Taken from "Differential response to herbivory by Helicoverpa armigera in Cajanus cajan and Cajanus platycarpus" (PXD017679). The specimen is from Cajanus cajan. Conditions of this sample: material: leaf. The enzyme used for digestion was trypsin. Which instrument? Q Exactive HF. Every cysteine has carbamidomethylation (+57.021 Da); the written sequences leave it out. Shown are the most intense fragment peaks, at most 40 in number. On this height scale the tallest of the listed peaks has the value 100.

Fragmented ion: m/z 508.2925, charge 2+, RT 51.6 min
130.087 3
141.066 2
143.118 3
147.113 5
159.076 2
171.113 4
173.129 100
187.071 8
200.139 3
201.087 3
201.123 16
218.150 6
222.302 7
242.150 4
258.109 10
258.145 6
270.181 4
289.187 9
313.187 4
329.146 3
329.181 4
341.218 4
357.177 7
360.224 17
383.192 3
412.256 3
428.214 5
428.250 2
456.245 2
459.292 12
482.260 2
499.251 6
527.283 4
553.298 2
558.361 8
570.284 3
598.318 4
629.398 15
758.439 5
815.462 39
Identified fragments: 147.11 [y1 +K] | 218.15 [y2 +A] | 289.19 [y3 +A] | 360.22 [y4 +A] | 459.29 [y5 +V] | 558.36 [y6 +V] | 629.40 [y7 +A] | 758.44 [y8 +E] | 815.46 [y9 +G] | 201.12 [b2 +SL] | 258.15 [b3 +G] | 130.09 [y1-NH3] | 200.14 [y2-H2O] | 173.13 [a2] | 143.12 [int LG-CO] | 159.08 [int GE-CO] | 171.11 [int LG] | 187.07 [int GE] | 201.09 [int EA] | 242.15 [int VAA] | 258.11 [int GEA] | 270.18 [int AVV] | 313.19 [int VAAA] | 341.22 [int AVVA] | 357.18 [int GEAV]
Proposed sequence: SLGEAVVAAAK (99%)
Calculated monoisotopic mass: 1014.5710 Da; Precursor mass error: -0.5 ppm; Intensity explained: 85%; Backbone bonds with an ion: 9 of 10; Protein: Cytosol aminopeptidase domain-containing protein (KK1_024504, A0A151SFR0); Residues: 160-170; Taxon: Cajanus cajan; Residues the ladder does not order: S1-L2